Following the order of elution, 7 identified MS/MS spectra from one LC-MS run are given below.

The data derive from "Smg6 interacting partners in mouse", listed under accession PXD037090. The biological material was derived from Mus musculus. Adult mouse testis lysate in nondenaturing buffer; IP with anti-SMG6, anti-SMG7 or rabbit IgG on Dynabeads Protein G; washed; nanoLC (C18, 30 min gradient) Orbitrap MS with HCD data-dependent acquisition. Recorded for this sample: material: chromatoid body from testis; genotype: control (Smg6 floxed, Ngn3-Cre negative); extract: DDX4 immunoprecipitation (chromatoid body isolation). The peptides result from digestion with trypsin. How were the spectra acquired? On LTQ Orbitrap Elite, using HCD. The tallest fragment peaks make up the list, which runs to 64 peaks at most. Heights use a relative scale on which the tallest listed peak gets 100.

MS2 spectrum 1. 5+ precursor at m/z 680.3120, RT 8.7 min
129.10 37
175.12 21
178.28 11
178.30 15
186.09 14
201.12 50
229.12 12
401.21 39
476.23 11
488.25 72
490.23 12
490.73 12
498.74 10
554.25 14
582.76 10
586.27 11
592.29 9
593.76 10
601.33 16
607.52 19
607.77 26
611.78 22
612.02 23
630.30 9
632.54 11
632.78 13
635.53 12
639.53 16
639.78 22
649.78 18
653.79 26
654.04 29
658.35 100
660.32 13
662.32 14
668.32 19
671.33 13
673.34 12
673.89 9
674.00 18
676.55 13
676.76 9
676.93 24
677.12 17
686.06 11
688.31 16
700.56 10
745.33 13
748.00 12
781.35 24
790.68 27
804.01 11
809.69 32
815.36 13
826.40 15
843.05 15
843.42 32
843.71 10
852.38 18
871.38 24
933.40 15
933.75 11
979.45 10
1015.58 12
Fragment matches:
y1: 175.12
y3: 401.21
y4: 488.25
y5: 601.33
y6: 658.35
b6: 688.31
b7: 745.33
b9: 979.45
b9^2: 490.23
b10^2: 554.25
b11^2: 582.76
b15^2: 781.35
b20^3: 748.00
b21^3: 790.68
b22^3: 809.69
b23^3: 852.38
b24^3: 871.38
y8-NH3: 826.40
QG internal: 186.09
LS internal: 201.12
b9^2 iso1: 490.73
Leading candidate: MRSPSEGPHQGPGQDHEREEQGQGQGLSPER
Confidence in the match: secure, 99%
Theoretical neutral mass: 3396.5250 Da
Neutral mass: 3396.524 Da

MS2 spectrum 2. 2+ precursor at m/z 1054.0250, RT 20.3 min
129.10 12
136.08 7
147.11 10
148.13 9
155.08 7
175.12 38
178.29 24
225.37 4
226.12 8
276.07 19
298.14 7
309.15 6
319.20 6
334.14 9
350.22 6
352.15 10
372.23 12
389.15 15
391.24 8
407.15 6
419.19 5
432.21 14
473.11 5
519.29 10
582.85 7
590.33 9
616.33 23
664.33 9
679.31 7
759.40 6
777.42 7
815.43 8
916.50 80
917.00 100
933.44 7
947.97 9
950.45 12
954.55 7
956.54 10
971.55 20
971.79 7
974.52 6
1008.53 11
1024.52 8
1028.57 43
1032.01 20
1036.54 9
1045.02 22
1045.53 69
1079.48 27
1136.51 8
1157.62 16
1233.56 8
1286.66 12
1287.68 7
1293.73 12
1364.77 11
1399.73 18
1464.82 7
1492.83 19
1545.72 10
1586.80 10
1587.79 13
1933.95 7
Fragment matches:
y1: 175.12
y9: 971.55
y10: 1028.57
y11: 1157.62
y12: 1286.66
y13: 1399.73
y16^2: 916.50
b2: 276.07
b3: 389.15
b7: 950.45
b8: 1079.48
b9: 1136.51
b10: 1233.56
y3-NH3: 372.23
prec-H2O^2: 1045.02
prec-NH3^2: 1045.53
GP internal: 155.08
imm Y: 136.08
y16^2 iso1: 917.00
Leading candidate: C[Carbamidomethyl]DLYRLEEGPPTSTVLTR
Confidence in the match: secure, 99%
Theoretical neutral mass: 2106.0416 Da
Neutral mass: 2106.035 Da

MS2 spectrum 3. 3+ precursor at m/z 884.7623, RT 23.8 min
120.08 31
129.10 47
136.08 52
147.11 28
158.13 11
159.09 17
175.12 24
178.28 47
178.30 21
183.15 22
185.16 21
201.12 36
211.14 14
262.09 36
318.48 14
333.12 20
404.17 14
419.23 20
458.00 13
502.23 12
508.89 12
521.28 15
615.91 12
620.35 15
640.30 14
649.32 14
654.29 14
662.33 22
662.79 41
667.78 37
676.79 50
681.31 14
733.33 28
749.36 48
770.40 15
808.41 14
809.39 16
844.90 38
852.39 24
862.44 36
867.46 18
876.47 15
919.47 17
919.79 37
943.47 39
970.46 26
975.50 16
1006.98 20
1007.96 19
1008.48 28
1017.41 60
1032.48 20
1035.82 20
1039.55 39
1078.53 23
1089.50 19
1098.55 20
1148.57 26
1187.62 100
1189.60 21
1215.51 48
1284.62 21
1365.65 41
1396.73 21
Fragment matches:
y1: 147.11
y4: 521.28
y5: 620.35
y10: 1187.62
b8: 1017.41
b10: 1215.51
b11^2: 676.79
b12^2: 733.33
y1-H2O: 129.10
b11-H2O^2: 667.78
b17-H2O^2: 1007.96
b17-NH3^2: 1008.48
imm W: 159.09
Leading candidate: MQNERENDPTHIPLVEEVSTWK
Confidence in the match: probable, 90%
Theoretical neutral mass: 2651.2650 Da
Neutral mass: 2651.265 Da

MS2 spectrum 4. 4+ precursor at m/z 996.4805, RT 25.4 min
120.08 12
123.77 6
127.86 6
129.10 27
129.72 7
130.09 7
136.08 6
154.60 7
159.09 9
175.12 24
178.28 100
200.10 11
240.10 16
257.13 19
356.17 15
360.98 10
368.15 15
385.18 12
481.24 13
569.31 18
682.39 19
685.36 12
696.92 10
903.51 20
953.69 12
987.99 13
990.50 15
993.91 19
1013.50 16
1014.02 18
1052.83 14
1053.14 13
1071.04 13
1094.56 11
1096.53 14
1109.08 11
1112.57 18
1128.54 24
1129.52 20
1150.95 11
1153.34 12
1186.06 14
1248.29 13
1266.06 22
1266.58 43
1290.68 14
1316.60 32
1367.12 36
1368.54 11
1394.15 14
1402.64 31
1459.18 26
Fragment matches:
y1: 175.12
y16^2: 1013.50
y17^2: 1071.04
y18^2: 1128.54
y19^2: 1186.06
y20^2: 1266.06
y21^2: 1316.60
y22^2: 1367.12
y23^2: 1402.64
y24^2: 1459.18
b2: 200.10
b5: 569.31
b6: 682.39
y23-NH3^2: 1394.15
QQQ internal: 385.18
imm Y: 136.08
Leading candidate: AQQQLLQQQLATTC[Carbamidomethyl]DDDTTSLLRDC[Carbamidomethyl]YLLEEKER
Confidence in the match: probable, 90%
Theoretical neutral mass: 3981.9048 Da
Neutral mass: 3981.893 Da

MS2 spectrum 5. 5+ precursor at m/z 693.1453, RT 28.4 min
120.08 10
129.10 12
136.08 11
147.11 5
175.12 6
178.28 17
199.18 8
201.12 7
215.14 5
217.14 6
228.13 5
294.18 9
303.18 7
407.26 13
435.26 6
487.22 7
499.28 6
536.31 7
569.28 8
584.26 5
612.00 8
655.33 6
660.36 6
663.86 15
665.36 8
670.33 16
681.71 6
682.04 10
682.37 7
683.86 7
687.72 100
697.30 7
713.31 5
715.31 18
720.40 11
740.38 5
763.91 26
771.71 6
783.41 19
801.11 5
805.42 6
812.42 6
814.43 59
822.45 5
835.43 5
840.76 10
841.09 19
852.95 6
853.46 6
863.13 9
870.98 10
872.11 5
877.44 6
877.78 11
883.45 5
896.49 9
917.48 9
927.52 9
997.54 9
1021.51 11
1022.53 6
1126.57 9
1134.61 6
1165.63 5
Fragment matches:
y1: 147.11
y5: 665.36
y8: 1021.51
y9: 1134.61
y22^3: 840.76
y23^3: 883.45
b5: 487.22
b6: 584.26
b7: 715.31
y1-H2O: 129.10
b7-H2O: 697.30
y22^3 iso1: 841.09
Leading candidate: QATGEPMVQGTEESKVQDLDALIDQIHMHLK
Confidence in the match: probable, 90%
Theoretical neutral mass: 3460.6967 Da
Neutral mass: 3460.690 Da
Apparently also in the isolation window: QPLLTSLSIETILTHEQR, 3+, precursor 693.72. Ions: y1 175.12, y2 303.18, y4 569.28, y5 670.33, y6 783.41, y7 896.49, y8 997.54

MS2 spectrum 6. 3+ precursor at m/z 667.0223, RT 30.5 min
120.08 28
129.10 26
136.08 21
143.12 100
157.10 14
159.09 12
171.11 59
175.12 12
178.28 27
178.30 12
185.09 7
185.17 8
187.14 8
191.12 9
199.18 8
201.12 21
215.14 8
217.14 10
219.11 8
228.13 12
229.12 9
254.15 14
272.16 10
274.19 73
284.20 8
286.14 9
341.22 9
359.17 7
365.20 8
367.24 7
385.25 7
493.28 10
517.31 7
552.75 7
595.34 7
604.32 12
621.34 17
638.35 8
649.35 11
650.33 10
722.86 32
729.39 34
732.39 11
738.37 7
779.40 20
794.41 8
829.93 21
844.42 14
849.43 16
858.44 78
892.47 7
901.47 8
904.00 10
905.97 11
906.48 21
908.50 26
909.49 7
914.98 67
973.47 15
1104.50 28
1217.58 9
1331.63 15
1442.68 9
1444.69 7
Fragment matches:
y1: 175.12
y2: 274.19
y4: 517.31
y6: 729.39
y6^2: 365.20
y7: 844.42
y8: 973.47
y9: 1104.50
y9^2: 552.75
y10: 1217.58
y11: 1331.63
y12^2: 722.86
y13^2: 779.40
y14^2: 829.93
y15^2: 858.44
y16^2: 914.98
b2: 171.11
b3: 284.20
b4: 341.22
y15-H2O^2: 849.43
y16-H2O^2: 905.97
a2: 143.12
TL-CO internal: 187.14
TL internal: 215.14
LN internal: 228.13
LGT-H2O internal: 254.15
LGT internal: 272.16
NLM internal: 359.17
LGTL internal: 385.25
y16-H2O^2 iso1: 906.48
Leading candidate: AVLGTLLNLMEDPDKDVR
Confidence in the match: secure, 99%
Theoretical neutral mass: 1998.0456 Da
Neutral mass: 1998.045 Da

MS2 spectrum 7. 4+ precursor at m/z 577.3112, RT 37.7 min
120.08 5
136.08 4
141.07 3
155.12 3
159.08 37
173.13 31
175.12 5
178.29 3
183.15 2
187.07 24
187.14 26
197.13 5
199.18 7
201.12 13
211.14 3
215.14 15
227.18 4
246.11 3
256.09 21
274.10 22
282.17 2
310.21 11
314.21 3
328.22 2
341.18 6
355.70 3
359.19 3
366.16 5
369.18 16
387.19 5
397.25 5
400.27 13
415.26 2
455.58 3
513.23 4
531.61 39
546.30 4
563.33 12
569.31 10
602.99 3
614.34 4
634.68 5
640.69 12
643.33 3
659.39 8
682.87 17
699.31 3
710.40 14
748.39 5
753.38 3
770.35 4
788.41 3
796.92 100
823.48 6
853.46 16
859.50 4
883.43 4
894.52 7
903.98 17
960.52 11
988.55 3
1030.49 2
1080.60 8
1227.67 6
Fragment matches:
y1: 175.12
y3: 400.27
y4: 563.33
y4^2: 282.17
y5: 710.40
y5^2: 355.70
y6: 823.48
y7: 894.52
y8: 1080.60
y9: 1227.67
y9^2: 614.34
y10^2: 682.87
y10^3: 455.58
y11^2: 748.39
y12^2: 796.92
y12^3: 531.61
y13^2: 853.46
y13^3: 569.31
y14^2: 903.98
y14^3: 602.99
y15^2: 960.52
y15^3: 640.69
b2: 187.07
b3: 274.10
b4: 387.19
y4-NH3: 546.30
y12-NH3^2: 788.41
b3-H2O: 256.09
b4-H2O: 369.18
a2: 159.08
a3: 246.11
a4: 359.19
SI-CO internal: 173.13
IP-CO internal: 183.15
LT-CO internal: 187.14
LT-H2O internal: 197.13
IL-CO internal: 199.18
SI internal: 201.12
IP internal: 211.14
LT internal: 215.14
IL internal: 227.18
ILT-H2O internal: 310.21
SIL internal: 314.21
ILT internal: 328.22
PMH internal: 366.16
SILT internal: 415.26
PMHF internal: 513.23
PMHFW internal: 699.31
PMHFWA internal: 770.35
imm F: 120.08
imm Y: 136.08
Leading candidate: DASILTIPMHFWALFYPKR
Confidence in the match: secure, 99%
Theoretical neutral mass: 2305.2082 Da
Neutral mass: 2305.216 Da